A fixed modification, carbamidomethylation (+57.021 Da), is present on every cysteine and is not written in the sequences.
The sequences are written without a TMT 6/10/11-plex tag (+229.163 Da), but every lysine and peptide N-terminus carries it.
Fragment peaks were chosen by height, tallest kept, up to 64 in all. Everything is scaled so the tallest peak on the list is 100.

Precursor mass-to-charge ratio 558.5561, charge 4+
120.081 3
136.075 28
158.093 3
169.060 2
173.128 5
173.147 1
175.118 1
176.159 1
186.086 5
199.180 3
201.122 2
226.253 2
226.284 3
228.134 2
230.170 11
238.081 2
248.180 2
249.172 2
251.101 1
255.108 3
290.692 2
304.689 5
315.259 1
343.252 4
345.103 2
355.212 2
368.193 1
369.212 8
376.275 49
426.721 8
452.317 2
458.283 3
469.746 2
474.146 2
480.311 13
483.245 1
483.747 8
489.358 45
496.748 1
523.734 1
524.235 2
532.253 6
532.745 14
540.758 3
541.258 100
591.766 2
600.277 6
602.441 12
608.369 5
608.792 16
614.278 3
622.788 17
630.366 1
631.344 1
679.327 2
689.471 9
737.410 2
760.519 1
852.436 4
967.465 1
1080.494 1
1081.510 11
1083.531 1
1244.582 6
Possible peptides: {"LHQEDNDYINASLIK": "confident"}
Intensity explained: 84%
Backbone bonds with an ion: 14 of 14
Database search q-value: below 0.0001
From protein: Tyrosine-protein phosphatase non-receptor type 1 (PTPN1, P18031)
Taxon: Homo sapiens
Order taken from the database: none
Matched peaks:
mz,ion
541.258,b7++
376.275,y1
489.358,y2
136.075,Imm-Y
622.788,b8++
532.745,b7-NH3++
480.311,b2
602.441,y3
230.170,intact tag
1081.510,b7
689.471,y4
426.721,b5++
483.747,b6++
369.212,b4++
1244.582,b8
532.253,b7-H2O++
608.369,b3
186.086,int(NA)
304.689,b3++
173.128,int(SL-CO)
852.436,b5
343.252,b1
158.093,int(NA-CO)
614.278,b8-NH3++
228.134,int(IN)
345.103,int(DND)
201.122,int(SL)
737.410,b4
679.327,b9++
474.146,int(EDND)
452.317,a2
315.259,a1
760.519,y5

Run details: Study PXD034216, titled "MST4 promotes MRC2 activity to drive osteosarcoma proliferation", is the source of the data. Material from Homo sapiens was analysed. The sample: strain: SaOS-2; material: osteosarcoma cells; tmt mix: MST4 overexpression and empty vector control, three replicates each. The protease used was trypsin. Recorded with HCD fragmentation (instrument: Orbitrap Fusion).